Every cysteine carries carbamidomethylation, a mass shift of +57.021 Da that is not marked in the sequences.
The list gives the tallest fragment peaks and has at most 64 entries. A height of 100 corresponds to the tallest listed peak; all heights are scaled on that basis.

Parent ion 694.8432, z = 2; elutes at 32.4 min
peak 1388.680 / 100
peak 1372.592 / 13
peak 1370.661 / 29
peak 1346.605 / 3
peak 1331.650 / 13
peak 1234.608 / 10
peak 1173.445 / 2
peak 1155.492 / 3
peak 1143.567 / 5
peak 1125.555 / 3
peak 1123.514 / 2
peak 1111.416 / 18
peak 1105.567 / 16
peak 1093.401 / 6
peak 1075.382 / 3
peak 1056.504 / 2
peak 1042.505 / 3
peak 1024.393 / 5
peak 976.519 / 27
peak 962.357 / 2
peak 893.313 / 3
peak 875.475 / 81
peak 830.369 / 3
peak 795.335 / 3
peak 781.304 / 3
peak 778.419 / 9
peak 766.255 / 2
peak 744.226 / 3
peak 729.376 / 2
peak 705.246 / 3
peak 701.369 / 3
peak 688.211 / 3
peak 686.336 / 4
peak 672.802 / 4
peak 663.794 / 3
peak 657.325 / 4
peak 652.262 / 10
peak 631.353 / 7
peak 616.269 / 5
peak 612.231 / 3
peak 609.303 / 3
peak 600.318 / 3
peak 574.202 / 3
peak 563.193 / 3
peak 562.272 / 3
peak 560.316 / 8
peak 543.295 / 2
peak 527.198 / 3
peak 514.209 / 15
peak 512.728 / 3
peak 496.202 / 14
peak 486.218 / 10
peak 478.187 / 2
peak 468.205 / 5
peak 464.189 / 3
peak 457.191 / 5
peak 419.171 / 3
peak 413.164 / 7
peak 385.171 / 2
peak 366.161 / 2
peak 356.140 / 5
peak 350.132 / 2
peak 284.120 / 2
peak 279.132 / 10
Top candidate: GPEETPFAGGLWK
Match probability: 0.99
Modifications: none
Precursor error: -3.9 ppm
Residues whose order the peaks leave open: G9-L11, W12-K13
Explained peaks: {"560.316": "y5", "631.353": "y6", "778.419": "y7", "875.475": "y8", "976.519": "y9", "1105.567": "y10", "1234.608": "y11", "1331.650": "y12", "284.120": "b3", "413.164": "b4", "514.209": "b5", "1056.504": "b11", "543.295": "y5-NH3", "609.303": "y11-NH3^2", "657.325": "y12-H2O^2", "496.202": "b5-H2O", "385.171": "a4", "486.218": "a5", "686.336": "precursor-NH3^2", "1388.680": "precursor", "356.140": "int(PEE)", "457.191": "int(PEET)"}

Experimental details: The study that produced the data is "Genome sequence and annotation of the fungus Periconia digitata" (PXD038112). The sample originates from Periconia digitata. Sample details: strain: Y3 (CNCM I-4278); material: mycelium. Proteins were subjected to digestion with trypsin. Note that the instrument was timsTOF Pro.